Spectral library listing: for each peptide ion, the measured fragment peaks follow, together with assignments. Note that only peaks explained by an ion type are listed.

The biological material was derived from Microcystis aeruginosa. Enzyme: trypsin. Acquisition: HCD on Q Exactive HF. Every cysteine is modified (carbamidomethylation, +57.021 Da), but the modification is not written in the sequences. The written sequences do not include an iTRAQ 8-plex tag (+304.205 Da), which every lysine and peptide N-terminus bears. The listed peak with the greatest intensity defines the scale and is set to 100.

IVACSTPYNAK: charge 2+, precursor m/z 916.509
305.209[46] tag ion / 390.299[22] a(1) / 418.294[100] b(1)
446.202[4] PYNA internal / 451.314[49] y(1) / 517.362[38] b(2)
522.353[12] y(2) / 588.395[18] b(3) / 636.396[4] y(3)
720.428[3] a(4) / 748.428[8] b(4) / 835.451[3] b(5)
896.513[19] y(5) / 918.509[8] b(6)-H2O / 936.504[7] b(6)
1315.640[4] y(9) / 1381.696[3] b(10) / 1414.707[9] y(10)
Match confidence: 99%

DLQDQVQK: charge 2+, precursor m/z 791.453
101.071[8] imm(Q) / 305.209[14] tag ion / 420.235[100] b(1)
451.315[32] y(1) / 505.328[7] a(2) / 533.321[22] b(2)
561.361[6] y(2)-H2O / 562.349[10] y(2)-NH3 / 579.372[10] y(2)
633.384[4] a(3) / 661.378[23] b(3) / 678.437[7] y(3)
776.405[39] b(4) / 789.473[5] y(4)-NH3 / 806.501[7] y(4)
876.463[6] a(5) / 904.464[36] b(5) / 921.520[5] y(5)
975.534[6] a(6) / 1003.530[16] b(6) / 1131.590[13] b(7)
1162.672[7] y(7)
Match confidence: 99%

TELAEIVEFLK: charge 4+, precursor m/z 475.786
102.055[47] imm(E) / 406.260[7] b(1) / 451.317[100] y(1)
535.298[48] b(2) / 564.395[25] y(2) / 648.380[14] b(3)
719.420[27] b(4) / 848.458[68] b(5) / 961.530[8] b(6)
Match confidence: 99%